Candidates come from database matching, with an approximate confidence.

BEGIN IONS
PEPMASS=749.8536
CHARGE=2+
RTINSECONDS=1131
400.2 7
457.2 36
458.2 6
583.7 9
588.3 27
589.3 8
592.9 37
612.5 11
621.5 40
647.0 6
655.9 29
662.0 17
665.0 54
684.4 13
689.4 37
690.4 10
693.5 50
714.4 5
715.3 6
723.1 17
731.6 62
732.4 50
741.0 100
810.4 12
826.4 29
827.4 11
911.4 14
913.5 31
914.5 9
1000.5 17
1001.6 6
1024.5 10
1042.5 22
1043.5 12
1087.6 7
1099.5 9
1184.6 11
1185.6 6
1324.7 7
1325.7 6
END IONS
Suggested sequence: IGSGPSSSHTMGPQR
Chance of being right: 99%
Could also be: n/a
Mods: none
Molecular formula: C60H99N21O22S
Calculated mass: 1497.6994 Da
Error: -4.5 ppm
Matched intensity: 80%
Bond coverage: 13 of 14
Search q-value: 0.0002
From protein: L-serine dehydratase (sdaB, Q17ZW7)
Organism: Clostridioides difficile
Observed mass: 1497.693 Da
Identified fragments: p-H2O^2 = 741.0 | y13^2 = 665.0 | y14^2 = 693.5 | y12^2 = 621.5 | y6 = 689.4 | y11^2 = 592.9 | y4 = 457.2 | y8 = 913.5 | y13-H2O^2 = 655.9 | y7 = 826.4 | y5 = 588.3 | b11 = 1042.5 | y9 = 1000.5 | b10 = 911.4 | y14-H2O^2 = 684.4 | b9 = 810.4 | b11 isotope = 1043.5 | y11 = 1184.6 | y12-H2O^2 = 612.5 | y7 isotope = 827.4 | y6 isotope = 690.4 | b11-H2O = 1024.5 | b12 = 1099.5 | y8 isotope = 914.5 | y5 isotope = 589.3 | y10 = 1087.6 | y3 = 400.2 | b14 = 1324.7 | y9 isotope = 1001.6 | y11 isotope = 1185.6 | y4 isotope = 458.2 | b14 isotope = 1325.7

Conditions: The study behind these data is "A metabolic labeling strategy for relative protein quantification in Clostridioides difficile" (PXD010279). The sample comes from Clostridioides difficile 630. Recorded for this sample: strain: 630Δerm; material: cells; extract: cytosolic protein fraction; medium: brain heart infusion (BHI) complex medium; time: late exponential phase; internal standard: 15N-labelled cells grown on 15N-CDCM. Proteins were subjected to digestion with trypsin. The instrument in this experiment was LTQ Orbitrap Velos; ions were fragmented by CID. MS2 resolution: low (0.5 m/z tolerance).